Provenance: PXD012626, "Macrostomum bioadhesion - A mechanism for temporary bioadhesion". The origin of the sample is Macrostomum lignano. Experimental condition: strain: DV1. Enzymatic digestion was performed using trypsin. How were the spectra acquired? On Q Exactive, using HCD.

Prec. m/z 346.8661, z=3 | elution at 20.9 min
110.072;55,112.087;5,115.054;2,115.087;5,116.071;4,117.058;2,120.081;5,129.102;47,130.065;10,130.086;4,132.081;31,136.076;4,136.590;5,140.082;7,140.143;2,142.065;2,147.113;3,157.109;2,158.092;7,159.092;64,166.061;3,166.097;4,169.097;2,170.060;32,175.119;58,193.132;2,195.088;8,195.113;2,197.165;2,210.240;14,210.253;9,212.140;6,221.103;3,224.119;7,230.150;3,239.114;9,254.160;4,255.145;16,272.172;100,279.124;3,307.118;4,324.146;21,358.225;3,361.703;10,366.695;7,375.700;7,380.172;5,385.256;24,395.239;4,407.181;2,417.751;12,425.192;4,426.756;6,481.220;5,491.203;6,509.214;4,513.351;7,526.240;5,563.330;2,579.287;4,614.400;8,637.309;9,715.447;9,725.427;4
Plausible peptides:
* WHTTKLPR [99%]
PTMs: none
Elemental formula: C48H75N15O11
Theoretical neutral mass: 1037.5770 Da
Backbone bonds with an ion: 7 of 7
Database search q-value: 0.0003
Precursor neutral mass: 1037.576 Da
Peak identities:
175.119 y1
272.172 y2
136.590 y2(2+)
385.256 y3
193.132 y3(2+)
513.351 y4
614.400 y5
715.447 y6
358.225 y6(2+)
426.756 y7(2+)
324.146 b2
425.192 b3
526.240 b4
157.109 y1-H2O
158.092 y1-NH3
254.160 y2-H2O
255.145 y2-NH3
417.751 y7-H2O(2+)
407.181 b3-H2O
637.309 b5-NH3
375.700 b6-NH3(2+)
212.140 internal TK-H2O
221.103 internal HT-H2O
230.150 internal TK
239.114 internal HT
110.072 H immonium
112.087 R-NH3 immonium
159.092 W immonium